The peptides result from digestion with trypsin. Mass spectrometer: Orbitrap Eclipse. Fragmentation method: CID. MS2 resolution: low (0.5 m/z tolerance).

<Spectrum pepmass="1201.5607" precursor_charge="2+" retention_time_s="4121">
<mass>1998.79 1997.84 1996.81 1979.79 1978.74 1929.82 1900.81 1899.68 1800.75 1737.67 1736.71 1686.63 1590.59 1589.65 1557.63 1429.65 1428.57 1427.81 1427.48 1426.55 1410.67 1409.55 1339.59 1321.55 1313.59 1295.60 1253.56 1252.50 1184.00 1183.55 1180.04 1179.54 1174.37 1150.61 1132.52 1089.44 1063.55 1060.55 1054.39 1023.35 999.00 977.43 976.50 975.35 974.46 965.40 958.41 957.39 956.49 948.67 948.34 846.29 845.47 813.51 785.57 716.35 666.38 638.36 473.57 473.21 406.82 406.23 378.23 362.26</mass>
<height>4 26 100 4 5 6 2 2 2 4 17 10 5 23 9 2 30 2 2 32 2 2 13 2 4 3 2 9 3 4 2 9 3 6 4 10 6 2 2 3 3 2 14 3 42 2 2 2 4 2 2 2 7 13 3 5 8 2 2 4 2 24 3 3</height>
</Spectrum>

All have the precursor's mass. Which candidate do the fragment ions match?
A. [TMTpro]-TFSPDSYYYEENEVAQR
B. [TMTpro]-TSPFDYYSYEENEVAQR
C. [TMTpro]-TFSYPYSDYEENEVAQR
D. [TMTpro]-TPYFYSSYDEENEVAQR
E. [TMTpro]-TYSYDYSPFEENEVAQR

Candidate D. Series b and y, matched ions: 12 for A, 12 for B, 16 for C, 25 for D and 12 for E.

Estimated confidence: 99%
Peak annotations:
1996.81 y16
974.46 y8
1426.55 y12
1428.57 b9
1997.84 y16 13C
406.23 b1
1589.65 y13
1736.71 y14
976.50 b5
813.51 b4
1339.59 y11
1089.44 y9
1686.63 b11
1557.63 b10
1252.50 y10
666.38 b3
845.47 y7
1063.55 b6
1929.82 b13
1150.61 b7
1590.59 y13 13C
1978.74 y16-H2O
716.35 y6
1737.67 y14 13C
1313.59 b8
956.49 y8-H2O
1132.52 b7-H2O
473.21 y4
1295.60 b8-H2O
999.00 y16++
975.35 y8 13C
785.57 a4
378.23 a1
1800.75 b12
638.36 a3
1410.67 b9-H2O
977.43 b5 13C
1429.65 b9 13C
1900.81 y15 13C
1899.68 y15
1427.48 y12 13C
1253.56 y10 13C
846.29 y7 13C
1321.55 y11-H2O
1409.55 y12-NH3